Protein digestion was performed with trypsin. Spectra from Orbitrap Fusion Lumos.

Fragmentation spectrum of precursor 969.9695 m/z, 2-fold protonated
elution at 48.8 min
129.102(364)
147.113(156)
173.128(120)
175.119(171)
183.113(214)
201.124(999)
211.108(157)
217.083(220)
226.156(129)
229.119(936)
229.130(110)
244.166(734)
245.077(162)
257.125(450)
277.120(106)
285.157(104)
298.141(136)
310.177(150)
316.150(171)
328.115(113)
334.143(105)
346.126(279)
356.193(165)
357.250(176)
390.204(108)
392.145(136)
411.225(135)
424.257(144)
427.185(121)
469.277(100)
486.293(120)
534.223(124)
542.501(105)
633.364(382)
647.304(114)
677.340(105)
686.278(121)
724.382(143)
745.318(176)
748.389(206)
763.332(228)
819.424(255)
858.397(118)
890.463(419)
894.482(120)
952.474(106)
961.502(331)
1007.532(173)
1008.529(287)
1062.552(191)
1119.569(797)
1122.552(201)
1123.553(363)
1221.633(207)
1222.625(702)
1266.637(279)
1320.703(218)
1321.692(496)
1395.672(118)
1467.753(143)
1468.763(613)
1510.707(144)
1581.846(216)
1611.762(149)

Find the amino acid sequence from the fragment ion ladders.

For the precursor at m/z 969.9695 in charge state 2+, the neutral mass is 1937.924 Da.

y series from the C-terminal end, starting value H2O + H+ (19.018):
y1 147.113: +128.095 = K
y2 244.166: +97.053 = P
y3 357.250: +113.084 = L/I
y4 486.293: +129.043 = E
y5 633.364: +147.071 = F
y6 748.389: +115.025 = D
y7 819.424: +71.035 = A
y8 890.463: +71.039 = A
y9 961.502: +71.039 = A
y10 1062.552: +101.050 = T
y11 1119.569: +57.017 = G
y12 1266.637: +147.068 = F
y13 1395.672: +129.035 = E
y14 1510.707: +115.035 = D
y15 1611.762: +101.055 = T
The last y ion falls 327.17 short of MH+, which corresponds to residues not identified by this step

Together the steps give [gap 327.17]TDEFGTAAADFELPK, with each open stretch written as its mass. L stands for leucine or isoleucine, which have the same mass.

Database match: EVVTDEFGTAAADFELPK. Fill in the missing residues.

327.17 Da is EVV, whose residues add up to 327.179.
The peptide's calculated mass is 1937.926 Da.

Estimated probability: 99%
Peak identities: 147.113 [y(1)], 244.166 [y(2)], 357.250 [y(3)], 486.293 [y(4)], 633.364 [y(5)], 748.389 [y(6)], 819.424 [y(7)], 890.463 [y(8)], 961.502 [y(9)], 1062.552 [y(10)], 1119.569 [y(11)], 1266.637 [y(12)], 1395.672 [y(13)], 1510.707 [y(14)], 1611.762 [y(15)], 229.119 [b(2)], 129.102 [y(1)-H2O], 226.156 [y(2)-H2O], 211.108 [b(2)-H2O], 310.177 [b(3)-H2O], 411.225 [b(4)-H2O], 201.124 [a(2)], 217.083 [int. TD], 245.077 [int. DE], 277.120 [int. EF], 298.141 [int. VTD-H2O], 316.150 [int. VTD], 328.115 [int. TDE-H2O], 334.143 [int. EFG], 346.126 [int. TDE], 390.204 [int. FEL], 392.145 [int. DEF]